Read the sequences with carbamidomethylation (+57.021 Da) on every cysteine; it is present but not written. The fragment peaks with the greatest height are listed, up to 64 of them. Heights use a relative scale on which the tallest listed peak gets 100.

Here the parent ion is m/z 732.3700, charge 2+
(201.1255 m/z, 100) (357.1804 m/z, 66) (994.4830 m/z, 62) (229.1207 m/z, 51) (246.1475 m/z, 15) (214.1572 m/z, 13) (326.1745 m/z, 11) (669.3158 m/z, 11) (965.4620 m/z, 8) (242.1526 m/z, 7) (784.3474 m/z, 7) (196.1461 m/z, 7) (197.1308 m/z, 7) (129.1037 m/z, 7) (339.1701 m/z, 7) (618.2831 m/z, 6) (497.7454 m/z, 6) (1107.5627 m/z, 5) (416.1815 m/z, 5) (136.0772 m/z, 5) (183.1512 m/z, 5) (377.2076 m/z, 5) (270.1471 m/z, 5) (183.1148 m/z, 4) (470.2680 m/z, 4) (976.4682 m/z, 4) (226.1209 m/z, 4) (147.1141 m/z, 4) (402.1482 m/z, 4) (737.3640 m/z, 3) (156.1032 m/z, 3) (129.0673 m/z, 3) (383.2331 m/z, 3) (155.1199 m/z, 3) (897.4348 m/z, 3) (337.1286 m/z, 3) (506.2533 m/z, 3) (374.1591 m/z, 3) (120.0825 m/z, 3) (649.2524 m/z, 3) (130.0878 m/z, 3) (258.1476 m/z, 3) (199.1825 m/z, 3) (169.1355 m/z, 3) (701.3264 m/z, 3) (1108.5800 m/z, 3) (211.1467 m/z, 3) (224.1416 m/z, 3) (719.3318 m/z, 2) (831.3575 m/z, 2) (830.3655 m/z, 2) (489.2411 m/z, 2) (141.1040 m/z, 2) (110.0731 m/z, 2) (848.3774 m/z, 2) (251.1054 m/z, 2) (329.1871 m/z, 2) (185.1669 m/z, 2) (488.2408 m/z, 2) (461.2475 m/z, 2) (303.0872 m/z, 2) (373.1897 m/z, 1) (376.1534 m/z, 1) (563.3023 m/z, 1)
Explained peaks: 147.11 = y1, 377.21 = y3, 506.25 = y4, 669.32 = y5, 784.35 = y6, 897.43 = y7, 994.48 = y8, 497.75 = y8^2, 1107.56 = y9, 229.12 = b2, 357.18 = b3, 470.27 = b4, 129.10 = y1-H2O, 130.09 = y1-NH3, 258.15 = y2-H2O, 488.24 = y4-H2O, 976.47 = y8-H2O, 339.17 = b3-H2O, 201.13 = a2, 329.19 = a3, 183.15 = int IP-CO, 211.15 = int IP, 214.16 = int IQ-CO, 242.15 = int IQ, 326.17 = int PLD, 489.24 = int PLDY, 618.28 = int PLDYE, 719.33 = int PLDYET, 136.08 = Y immonium
Top candidate: DIQIPLDYETEK (99%)
Mods: none
Elemental formula: C65H102N14O24
Calculated mass: 1462.7191 Da
Precursor error: +4.3 ppm
Share of listed intensity explained: 77%
Bonds covered: 9 of 11
Protein's organism: Homo sapiens
Measured neutral mass: 1462.725 Da
Order not shown by the fragments: D1-I2, T10-E11

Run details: The material is from Homo sapiens. The data were collected using HCD fragmentation.